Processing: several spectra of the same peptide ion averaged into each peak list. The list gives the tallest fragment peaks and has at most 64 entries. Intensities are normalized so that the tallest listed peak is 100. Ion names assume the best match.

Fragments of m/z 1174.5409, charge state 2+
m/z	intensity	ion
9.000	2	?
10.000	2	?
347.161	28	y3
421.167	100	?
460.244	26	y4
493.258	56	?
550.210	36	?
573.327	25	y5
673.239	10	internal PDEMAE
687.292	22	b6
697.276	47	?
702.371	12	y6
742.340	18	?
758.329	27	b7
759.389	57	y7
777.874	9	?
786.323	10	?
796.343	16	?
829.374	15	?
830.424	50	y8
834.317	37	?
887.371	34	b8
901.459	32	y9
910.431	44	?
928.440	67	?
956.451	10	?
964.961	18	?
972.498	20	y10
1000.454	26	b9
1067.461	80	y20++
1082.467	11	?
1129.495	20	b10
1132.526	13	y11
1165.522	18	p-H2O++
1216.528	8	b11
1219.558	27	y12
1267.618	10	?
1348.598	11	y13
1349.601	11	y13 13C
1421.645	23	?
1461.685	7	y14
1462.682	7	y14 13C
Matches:
1) LTPDEMAELESC(+57.02)AAAGEILGDR | very high
Chemical formula: C96H158N26O38S2; Calculated mass: 2347.0672 Da; Share of listed intensity explained: 52%; Order taken from the database: L1-T2, P3-M6, G20-R22

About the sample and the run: The sample analysed here came from Zea mays. Fragmentation by CID.